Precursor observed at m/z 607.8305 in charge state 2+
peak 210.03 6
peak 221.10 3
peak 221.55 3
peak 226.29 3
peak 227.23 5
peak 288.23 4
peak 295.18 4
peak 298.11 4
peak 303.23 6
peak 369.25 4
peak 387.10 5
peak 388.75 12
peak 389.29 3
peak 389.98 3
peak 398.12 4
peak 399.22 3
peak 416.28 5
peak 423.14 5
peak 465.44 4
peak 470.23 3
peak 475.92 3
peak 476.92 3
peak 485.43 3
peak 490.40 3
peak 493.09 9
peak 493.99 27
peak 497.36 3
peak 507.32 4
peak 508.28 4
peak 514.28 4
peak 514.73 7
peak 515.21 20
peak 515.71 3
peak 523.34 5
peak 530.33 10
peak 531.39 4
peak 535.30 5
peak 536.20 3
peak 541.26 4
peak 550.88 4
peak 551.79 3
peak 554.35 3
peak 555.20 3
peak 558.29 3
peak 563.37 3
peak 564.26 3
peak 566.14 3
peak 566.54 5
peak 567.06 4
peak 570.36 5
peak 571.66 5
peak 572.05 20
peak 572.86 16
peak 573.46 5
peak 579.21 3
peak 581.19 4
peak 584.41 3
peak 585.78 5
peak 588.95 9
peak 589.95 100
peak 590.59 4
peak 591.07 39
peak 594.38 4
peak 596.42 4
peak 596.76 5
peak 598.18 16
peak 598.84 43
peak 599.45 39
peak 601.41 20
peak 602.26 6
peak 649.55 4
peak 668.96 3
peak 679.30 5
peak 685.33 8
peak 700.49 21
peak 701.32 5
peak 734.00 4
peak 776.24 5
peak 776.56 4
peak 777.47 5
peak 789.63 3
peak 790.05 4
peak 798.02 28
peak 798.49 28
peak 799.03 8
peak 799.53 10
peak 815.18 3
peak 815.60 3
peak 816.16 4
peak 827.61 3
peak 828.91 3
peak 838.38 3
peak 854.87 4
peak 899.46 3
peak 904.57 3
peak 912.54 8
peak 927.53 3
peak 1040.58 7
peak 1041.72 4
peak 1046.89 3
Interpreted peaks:
303.23,y2
530.33,y4
601.41,y5
700.49,y6
927.53,y8
288.23,b3
515.21,b5
685.33,b7
912.54,b9
1040.58,b10
497.36,b5-H2O
596.42,b6-H2O
598.84,p-H2O²⁺
531.39,y4+i
602.26,y5+i
701.32,y6+i
1041.72,b10+i
Best hit: DATQVVANLQR [98%]
Modified residues: none
Formula: C50H87N17O18
Bonds covered: 6 of 10
Order not fixed by the main ion series: D1-T3, Q4-V5, N8-L9

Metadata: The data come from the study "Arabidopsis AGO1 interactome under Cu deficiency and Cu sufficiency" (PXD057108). Species: Arabidopsis thaliana. The sample: strain: Col-0; material: seedlings; time: 12 days growth; extract: Strep-Tactin affinity purification of TST-AGO1 complexes. The protease here was trypsin. The spectra come from Orbitrap Fusion, and fragmentation was by CID. Fragment m/z values are accurate only to about 0.5.